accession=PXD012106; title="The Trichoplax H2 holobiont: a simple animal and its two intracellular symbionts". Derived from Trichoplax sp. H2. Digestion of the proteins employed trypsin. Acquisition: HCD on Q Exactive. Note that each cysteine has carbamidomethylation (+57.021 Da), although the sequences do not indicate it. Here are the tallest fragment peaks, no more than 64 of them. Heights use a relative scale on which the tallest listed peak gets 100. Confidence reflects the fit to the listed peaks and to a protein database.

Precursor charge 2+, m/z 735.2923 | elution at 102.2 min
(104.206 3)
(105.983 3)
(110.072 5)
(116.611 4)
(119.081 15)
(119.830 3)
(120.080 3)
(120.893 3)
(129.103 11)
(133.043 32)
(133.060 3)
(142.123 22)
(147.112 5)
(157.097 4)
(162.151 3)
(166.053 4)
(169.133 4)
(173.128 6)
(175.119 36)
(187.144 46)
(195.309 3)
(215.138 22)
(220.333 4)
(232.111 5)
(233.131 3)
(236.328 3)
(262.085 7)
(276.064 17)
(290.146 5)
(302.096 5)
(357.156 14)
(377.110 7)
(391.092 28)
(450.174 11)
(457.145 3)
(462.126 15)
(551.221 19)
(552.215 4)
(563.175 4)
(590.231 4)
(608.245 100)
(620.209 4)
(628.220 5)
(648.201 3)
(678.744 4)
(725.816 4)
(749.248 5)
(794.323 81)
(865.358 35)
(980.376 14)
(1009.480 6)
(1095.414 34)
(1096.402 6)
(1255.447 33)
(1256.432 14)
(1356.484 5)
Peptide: ITCDDAWGTCDR
Chance of being right: 99%
Elemental formula: C58H88N18O23S2 | Error: -0.7 ppm | Share of listed intensity explained: 77% | Bonds covered: 11 of 11 | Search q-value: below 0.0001 | Measured neutral mass: 1468.570 Da | Order not fixed by the main ion series: none
Ions assigned: 133.043 is imm(C(cam)) | 175.119 is y1 | 187.144 is a2 | 215.138 is b2 | 262.085 is int(TC) | 276.064 is int(CD) | 290.146 is y2 | 302.096 is int(DDA) | 357.156 is b3-H2O | 377.110 is int(TCD) | 391.092 is int(CDD) | 450.174 is y3 | 462.126 is int(CDDA) | 551.221 is y4 | 590.231 is y5-H2O | 608.245 is y5 | 628.220 is y10++ | 678.744 is y11++ | 794.323 is y6 | 865.358 is y7 | 980.376 is y8 | 1095.414 is y9 | 1255.447 is y10 | 1356.484 is y11